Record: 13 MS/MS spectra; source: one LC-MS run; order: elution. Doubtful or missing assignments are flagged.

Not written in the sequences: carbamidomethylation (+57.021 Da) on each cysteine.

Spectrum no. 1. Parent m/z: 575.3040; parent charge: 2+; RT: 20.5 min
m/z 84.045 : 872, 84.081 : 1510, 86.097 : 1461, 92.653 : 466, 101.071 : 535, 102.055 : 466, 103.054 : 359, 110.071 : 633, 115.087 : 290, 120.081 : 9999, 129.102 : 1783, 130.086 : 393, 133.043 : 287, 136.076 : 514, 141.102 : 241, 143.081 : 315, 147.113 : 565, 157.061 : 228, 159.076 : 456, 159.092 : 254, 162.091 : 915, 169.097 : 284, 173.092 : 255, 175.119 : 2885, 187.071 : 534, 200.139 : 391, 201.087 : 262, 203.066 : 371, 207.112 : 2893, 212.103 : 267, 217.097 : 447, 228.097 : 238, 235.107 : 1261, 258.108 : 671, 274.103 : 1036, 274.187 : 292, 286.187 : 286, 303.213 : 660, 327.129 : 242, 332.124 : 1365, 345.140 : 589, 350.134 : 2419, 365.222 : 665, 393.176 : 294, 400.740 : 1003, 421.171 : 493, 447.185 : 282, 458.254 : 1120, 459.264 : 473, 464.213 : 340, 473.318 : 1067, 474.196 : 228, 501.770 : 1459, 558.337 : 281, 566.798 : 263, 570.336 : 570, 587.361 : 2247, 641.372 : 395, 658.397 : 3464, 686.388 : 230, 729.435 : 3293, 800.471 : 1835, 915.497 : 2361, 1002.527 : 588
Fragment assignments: 175.119 [y1 +R], 303.213 [y2 +K], 473.318 [y4 +GI], 587.361 [y5 +N], 658.397 [y6 +A], 729.435 [y7 +A], 365.222 [y7 2+], 800.471 [y8 +A], 400.740 [y8 2+], 915.497 [y9 +D], 458.254 [y9 2+], 1002.527 [y10 +S], 501.770 [y10 2+], 235.107 [b2 +FS], 350.134 [b3 +D], 421.171 [b4 +A], 286.187 [y2-NH3], 570.336 [y5-NH3], 641.372 [y6-NH3], 217.097 [b2-H2O], 332.124 [b3-H2O], 474.196 [b5-H2O], 207.112 [a2], 393.176 [a4], 115.087 [int AA-CO], 143.081 [int AA], 159.076 [int DA-CO], 187.071 [int DA], 203.066 [int SD], 258.108 [int DAA], 274.103 [int SDA], 345.140 [int SDAA], 84.081 [K-NH3 immonium], 86.097 [L/I immonium], 120.081 [F immonium]
Suggested sequence: FSDAAANGIKR
Confidence: near certain
Lower-ranked matches: none
Share of listed intensity explained: 80% | From protein: Zgc:152830 (zgc:152830, A0A671U9K6) | Species: Sparus aurata | Observed mass: 1148.593 Da

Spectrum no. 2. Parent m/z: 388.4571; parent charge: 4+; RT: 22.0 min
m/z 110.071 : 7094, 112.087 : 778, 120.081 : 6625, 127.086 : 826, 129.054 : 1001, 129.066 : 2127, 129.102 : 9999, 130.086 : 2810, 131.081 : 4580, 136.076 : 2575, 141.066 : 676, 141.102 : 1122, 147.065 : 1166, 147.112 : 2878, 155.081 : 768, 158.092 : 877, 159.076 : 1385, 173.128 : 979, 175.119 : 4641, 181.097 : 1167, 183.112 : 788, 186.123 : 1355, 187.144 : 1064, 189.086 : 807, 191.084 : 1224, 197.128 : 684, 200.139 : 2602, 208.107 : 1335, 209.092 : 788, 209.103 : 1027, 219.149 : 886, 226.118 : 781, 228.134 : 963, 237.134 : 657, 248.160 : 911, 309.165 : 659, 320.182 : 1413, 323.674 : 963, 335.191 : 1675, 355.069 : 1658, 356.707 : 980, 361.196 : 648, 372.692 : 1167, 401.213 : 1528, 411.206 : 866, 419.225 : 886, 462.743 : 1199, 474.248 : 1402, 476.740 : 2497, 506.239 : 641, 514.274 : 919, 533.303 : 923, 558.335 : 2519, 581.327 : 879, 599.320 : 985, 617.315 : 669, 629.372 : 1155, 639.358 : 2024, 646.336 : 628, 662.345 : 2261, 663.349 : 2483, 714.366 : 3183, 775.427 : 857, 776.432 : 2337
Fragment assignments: 147.112 [y1 +K], 248.160 [y2 +T], 335.191 [y3 +S], 581.327 [y5 +FV], 663.349 [y12 2+], 226.118 [b2 +QP], 129.102 [y1-H2O], 130.086 [y1-NH3], 208.107 [b2-H2O], 209.092 [b2-NH3], 372.692 [b7-H2O 2+], 476.740 [b9-H2O 2+], 110.071 [H immonium], 112.087 [R-NH3 immonium], 120.081 [F immonium]
Suggested sequence: QPAPPRDAHFVSTK
Confidence: very likely
Lower-ranked matches: none
Share of listed intensity explained: 39% | From protein: Large ribosomal subunit protein eL21 (RPL21, A0A671TYS8) | Species: Sparus aurata | Observed mass: 1549.799 Da

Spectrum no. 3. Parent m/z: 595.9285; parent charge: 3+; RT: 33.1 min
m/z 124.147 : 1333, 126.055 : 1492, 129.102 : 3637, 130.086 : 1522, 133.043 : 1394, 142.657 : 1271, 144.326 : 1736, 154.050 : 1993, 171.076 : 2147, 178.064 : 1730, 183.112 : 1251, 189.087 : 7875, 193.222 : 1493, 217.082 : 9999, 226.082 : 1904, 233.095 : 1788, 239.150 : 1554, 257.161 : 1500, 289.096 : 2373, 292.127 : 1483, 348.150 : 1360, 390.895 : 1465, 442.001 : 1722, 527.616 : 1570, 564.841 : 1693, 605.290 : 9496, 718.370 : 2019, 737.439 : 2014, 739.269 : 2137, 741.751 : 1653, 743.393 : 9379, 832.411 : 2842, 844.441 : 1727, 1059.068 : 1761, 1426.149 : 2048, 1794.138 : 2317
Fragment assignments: 605.290 [y5], 718.370 [y6 +I], 832.411 [y7 +N], 217.082 [b2 +SE], 739.269 [b6], 129.102 [y1-H2O], 130.086 [y1-NH3], 257.161 [y2-H2O], 189.087 [a2], 133.043 [C(cam) immonium]
Suggested sequence: SECQSFSQNISNEQK
Confidence: very likely
Lower-ranked matches: none
Share of listed intensity explained: 45% | From protein: Periplakin (PPL, A0A671V0I1) | Species: Sparus aurata | Observed mass: 1784.764 Da

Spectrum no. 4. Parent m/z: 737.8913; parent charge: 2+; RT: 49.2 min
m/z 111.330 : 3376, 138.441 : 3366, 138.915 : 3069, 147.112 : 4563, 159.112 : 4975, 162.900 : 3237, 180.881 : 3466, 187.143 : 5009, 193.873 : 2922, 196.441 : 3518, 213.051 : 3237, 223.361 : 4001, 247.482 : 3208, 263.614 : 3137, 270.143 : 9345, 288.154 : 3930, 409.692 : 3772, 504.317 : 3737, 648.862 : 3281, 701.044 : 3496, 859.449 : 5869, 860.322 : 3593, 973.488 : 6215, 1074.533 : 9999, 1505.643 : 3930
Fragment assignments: 147.112 [y1 +K], 859.449 [y8], 973.488 [y10 +GG], 1074.533 [y11 +T], 288.154 [b3 +SVT], 270.143 [b3-H2O], 159.112 [a2]
Suggested sequence: SVTLTGGPESIQSAK
Confidence: very likely
Lower-ranked matches: none
Share of listed intensity explained: 41% | From protein: Far upstream element (FUSE) binding protein 1 (FUBP1, A0A671VBB2) | Species: Sparus aurata | Observed mass: 1473.768 Da

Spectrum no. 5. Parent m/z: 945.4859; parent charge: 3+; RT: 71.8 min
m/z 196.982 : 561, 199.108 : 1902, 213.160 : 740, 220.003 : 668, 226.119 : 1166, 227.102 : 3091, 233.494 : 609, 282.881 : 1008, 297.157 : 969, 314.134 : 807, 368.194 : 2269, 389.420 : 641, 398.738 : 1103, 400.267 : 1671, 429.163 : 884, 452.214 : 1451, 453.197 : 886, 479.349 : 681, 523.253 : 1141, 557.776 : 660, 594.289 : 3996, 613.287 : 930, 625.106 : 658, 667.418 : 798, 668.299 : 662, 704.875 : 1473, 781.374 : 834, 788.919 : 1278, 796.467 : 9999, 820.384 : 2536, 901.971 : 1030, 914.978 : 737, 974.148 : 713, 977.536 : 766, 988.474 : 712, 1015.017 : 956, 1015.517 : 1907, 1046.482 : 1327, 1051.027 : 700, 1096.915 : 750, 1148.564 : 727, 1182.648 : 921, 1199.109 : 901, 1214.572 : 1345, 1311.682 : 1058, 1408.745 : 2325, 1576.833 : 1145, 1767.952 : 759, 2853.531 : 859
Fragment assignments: 400.267 [y3 +PRK], 796.467 [y7], 398.738 [y7 2+], 1182.648 [y11], 1311.682 [y12 +E], 1408.745 [y13 +P], 704.875 [y13 2+], 1576.833 [y15 +PA], 788.919 [y15 2+], 901.971 [y17 2+ +PE], 1015.017 [y19 2+ +PE], 213.160 [b2 +IV], 1015.517 [b10-NH3], 297.157 [int PQA], 314.134 [int PES], 368.194 [int PQAA], 429.163 [int PESD], 452.214 [int PEPQ], 453.197 [int PEPE], 523.253 [int PEPQA], 594.289 [int PEPQAA], 613.287 [int PESDAL]
Suggested sequence: IVPEPQAAPEPEPAPESDALPVAEPRK
Confidence: very likely
Lower-ranked matches: none
Share of listed intensity explained: 59% | From protein: Reticulon (rtn4a, A0A671YGD4) | Species: Sparus aurata | Observed mass: 2833.436 Da

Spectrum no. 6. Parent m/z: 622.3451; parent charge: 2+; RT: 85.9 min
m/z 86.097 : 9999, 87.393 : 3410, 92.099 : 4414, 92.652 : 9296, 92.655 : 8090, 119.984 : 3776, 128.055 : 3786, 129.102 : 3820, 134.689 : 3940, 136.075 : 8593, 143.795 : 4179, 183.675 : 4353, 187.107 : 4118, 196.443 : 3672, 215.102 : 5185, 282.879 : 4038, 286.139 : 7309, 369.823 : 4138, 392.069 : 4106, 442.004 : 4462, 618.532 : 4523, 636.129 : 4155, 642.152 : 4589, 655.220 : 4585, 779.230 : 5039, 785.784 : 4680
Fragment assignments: 215.102 [b2 +DV], 286.139 [b3 +A], 187.107 [a2], 86.097 [L/I immonium]
Suggested sequence: DVALQQGILMR
Confidence: toss-up
Lower-ranked matches: none
Observed mass: 1242.676 Da

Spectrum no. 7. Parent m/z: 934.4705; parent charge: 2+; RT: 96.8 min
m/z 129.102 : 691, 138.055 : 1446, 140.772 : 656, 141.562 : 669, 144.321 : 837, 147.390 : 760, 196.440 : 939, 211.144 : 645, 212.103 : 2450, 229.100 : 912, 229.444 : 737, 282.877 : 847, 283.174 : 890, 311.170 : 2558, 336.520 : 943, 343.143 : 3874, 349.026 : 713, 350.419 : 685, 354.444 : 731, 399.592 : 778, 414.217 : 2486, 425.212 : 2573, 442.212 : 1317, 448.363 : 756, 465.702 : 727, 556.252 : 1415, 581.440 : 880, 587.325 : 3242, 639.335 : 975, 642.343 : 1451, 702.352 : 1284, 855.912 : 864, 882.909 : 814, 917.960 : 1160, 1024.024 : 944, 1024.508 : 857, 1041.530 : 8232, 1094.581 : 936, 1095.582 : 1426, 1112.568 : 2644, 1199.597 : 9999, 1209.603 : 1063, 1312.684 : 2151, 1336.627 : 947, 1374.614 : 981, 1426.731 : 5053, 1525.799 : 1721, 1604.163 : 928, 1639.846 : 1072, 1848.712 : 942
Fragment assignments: 587.325 [y5], 702.352 [y6 +D], 1041.530 [y9 +PEI], 1112.568 [y10 +A], 1199.597 [y11 +S], 1312.684 [y12 +I], 1426.731 [y13 +N], 1525.799 [y14 +V], 1639.846 [y15 +N], 229.100 [b2 +MP], 343.143 [b3 +N], 442.212 [b4 +V], 556.252 [b5 +N], 1024.508 [y9-NH3], 414.217 [a4], 212.103 [int PN], 311.170 [int PNV], 425.212 [int PNVN]
Suggested sequence: MPNVNISAPEIDANLNR
Confidence: near certain
Lower-ranked matches: none
Share of listed intensity explained: 65% | From protein: AHNAK nucleoprotein (AHNAK, A0A671VWS5) | Species: Sparus aurata | Observed mass: 1866.926 Da

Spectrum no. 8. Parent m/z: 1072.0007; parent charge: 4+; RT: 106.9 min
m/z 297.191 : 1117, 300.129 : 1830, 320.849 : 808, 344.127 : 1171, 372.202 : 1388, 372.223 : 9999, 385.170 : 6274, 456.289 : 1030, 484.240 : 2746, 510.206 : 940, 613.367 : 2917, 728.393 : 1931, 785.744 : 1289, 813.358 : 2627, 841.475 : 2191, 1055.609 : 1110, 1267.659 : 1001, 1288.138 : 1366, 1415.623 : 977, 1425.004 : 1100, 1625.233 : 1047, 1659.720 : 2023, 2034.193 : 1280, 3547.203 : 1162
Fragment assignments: 372.223 [y3 +PQK], 613.367 [y6 +AGL], 728.393 [y7 +D], 841.475 [y8 +I], 1055.609 [y10 +TL], 385.170 [b4], 484.240 [b5 +V], 297.191 [int PAK], 344.127 [int PMD]
Suggested sequence: [Acetyl]-AAAEVNGSSAPAKEEEEPMDVTTTHTENYQTLIDAGLPQK
Confidence: toss-up
Lower-ranked matches: none
Observed mass: 4283.974 Da

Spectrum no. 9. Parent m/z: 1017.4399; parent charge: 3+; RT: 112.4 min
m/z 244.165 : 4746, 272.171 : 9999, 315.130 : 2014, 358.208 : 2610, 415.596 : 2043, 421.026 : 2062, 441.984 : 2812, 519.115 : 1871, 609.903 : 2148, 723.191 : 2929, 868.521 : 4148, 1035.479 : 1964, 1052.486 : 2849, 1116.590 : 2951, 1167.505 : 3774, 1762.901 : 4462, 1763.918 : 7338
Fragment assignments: 244.165 [y2 +PK], 358.208 [y3 +N], 1052.486 [y9], 1167.505 [y10 +D], 1035.479 [y17 2+], 315.130 [b3 +ADQ]
Suggested sequence: ADQCYDDIRISQMTWDSNFCSVNPK
Confidence: very likely
Lower-ranked matches: none
Share of listed intensity explained: 30% | From protein: Coronin (coro1a, A0A671YCK9) | Species: Sparus aurata | Observed mass: 3049.298 Da

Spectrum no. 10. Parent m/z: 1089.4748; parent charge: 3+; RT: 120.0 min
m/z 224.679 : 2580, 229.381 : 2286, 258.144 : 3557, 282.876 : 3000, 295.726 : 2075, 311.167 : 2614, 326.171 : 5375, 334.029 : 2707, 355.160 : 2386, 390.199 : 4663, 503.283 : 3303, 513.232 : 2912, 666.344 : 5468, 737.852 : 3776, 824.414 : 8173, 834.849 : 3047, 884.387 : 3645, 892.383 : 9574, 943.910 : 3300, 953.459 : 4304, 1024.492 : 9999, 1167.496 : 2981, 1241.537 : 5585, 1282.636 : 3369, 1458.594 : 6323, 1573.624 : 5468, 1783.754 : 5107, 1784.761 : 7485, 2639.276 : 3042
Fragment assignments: 390.199 [y3 +NEK], 503.283 [y4 +L], 666.344 [y5 +Y], 824.414 [y7 +GT], 953.459 [y8 +E], 1024.492 [y9 +A], 1241.537 [y11 +GC], 1458.594 [y13 +GC], 1573.624 [y14 +D], 1783.754 [y16 +PL], 892.383 [y16 2+], 258.144 [y2-H2O], 1167.496 [y10-NH3], 834.849 [y15-H2O 2+], 326.171 [int PLD], 1784.761 [y16 isotope]
Suggested sequence: SLSQSDLTCGVSFTPLDGCGCAEGTYLNEK
Confidence: very likely
Lower-ranked matches: none
Share of listed intensity explained: 71% | From protein: VWFD domain-containing protein (A0A671WTC0) | Species: Sparus aurata | Observed mass: 3265.403 Da

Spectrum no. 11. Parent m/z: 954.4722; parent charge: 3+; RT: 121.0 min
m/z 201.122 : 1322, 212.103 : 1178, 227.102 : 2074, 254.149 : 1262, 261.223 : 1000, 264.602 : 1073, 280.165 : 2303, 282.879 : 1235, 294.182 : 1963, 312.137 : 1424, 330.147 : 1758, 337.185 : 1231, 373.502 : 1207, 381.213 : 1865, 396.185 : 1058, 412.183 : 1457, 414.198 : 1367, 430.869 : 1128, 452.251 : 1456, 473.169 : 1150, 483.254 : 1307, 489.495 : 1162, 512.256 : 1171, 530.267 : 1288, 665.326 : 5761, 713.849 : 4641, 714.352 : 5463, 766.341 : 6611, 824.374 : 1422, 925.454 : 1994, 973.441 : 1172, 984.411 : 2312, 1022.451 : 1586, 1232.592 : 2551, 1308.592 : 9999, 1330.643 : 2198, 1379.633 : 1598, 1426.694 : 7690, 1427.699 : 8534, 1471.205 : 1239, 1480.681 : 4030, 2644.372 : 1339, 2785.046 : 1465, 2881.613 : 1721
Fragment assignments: 1022.451 [y9], 1232.592 [y11 +PL], 665.326 [y12 2+ +P], 1426.694 [y13 +P], 713.849 [y13 2+], 414.198 [b4], 925.454 [b9], 396.185 [b4-H2O], 201.122 [a2], 254.149 [int GVP], 294.182 [int VPP], 412.183 [int PEGGA], 714.352 [y13 2+ isotope], 1427.699 [y13 isotope]
Suggested sequence: EVQGVPDTVPEGGAVPPPLDSAWAESTR
Confidence: toss-up
Lower-ranked matches: none
Observed mass: 2860.395 Da

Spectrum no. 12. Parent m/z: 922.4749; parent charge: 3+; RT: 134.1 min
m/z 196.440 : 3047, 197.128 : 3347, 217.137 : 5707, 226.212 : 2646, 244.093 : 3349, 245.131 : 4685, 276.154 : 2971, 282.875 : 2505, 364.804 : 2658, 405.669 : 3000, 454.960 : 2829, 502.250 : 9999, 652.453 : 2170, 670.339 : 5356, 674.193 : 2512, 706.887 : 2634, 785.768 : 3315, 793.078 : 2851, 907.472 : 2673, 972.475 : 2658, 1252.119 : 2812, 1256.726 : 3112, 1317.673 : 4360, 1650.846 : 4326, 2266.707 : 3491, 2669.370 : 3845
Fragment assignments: 276.154 [y2 +EK], 502.250 [y4 +PE], 670.339 [y6 +PA], 1317.673 [y11], 1650.846 [y14 +YGI], 245.131 [b2 +LM], 217.137 [a2], 244.093 [int NE]
Suggested sequence: LMNETTAVALAYGIYKQDLPAPEEK
Confidence: very likely
Lower-ranked matches: none
Share of listed intensity explained: 44% | From protein: Heat shock protein 4b (HSPA4, A0A671WZR4) | Species: Sparus aurata | Observed mass: 2764.403 Da

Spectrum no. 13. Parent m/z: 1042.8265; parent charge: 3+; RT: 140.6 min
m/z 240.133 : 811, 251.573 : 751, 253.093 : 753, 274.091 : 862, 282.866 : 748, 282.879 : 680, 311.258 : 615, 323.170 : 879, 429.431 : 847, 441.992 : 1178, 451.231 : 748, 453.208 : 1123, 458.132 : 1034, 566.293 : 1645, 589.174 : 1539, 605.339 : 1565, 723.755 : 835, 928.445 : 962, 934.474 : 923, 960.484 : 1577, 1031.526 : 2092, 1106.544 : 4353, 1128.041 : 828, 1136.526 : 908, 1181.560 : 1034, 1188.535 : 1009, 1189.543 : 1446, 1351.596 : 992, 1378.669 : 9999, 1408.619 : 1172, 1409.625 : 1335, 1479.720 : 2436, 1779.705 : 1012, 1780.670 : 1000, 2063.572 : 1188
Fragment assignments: 960.484 [y8], 1031.526 [y9 +A], 1378.669 [y12 +PSY], 1479.720 [y13 +T], 453.208 [b4], 566.293 [b5 +I], 928.445 [b8 +FQS], 1188.535 [b10 +ME], 1351.596 [b11 +Y], 1408.619 [b12 +G], 240.133 [int PAA], 253.093 [int HD], 1189.543 [b10 isotope], 1409.625 [b12 isotope]
Suggested sequence: TVHDIFQSMEYGPAATPSYATAQAWLDR
Confidence: very likely
Lower-ranked matches: none
Share of listed intensity explained: 54% | From protein: Aldehyde dehydrogenase 16 family, member A1 (aldh16a1, A0A671X9Q7) | Species: Sparus aurata | Observed mass: 3125.458 Da

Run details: Sample source (organism): Sparus aurata. Enzymatic digestion was performed using trypsin. Instrument used: Q Exactive.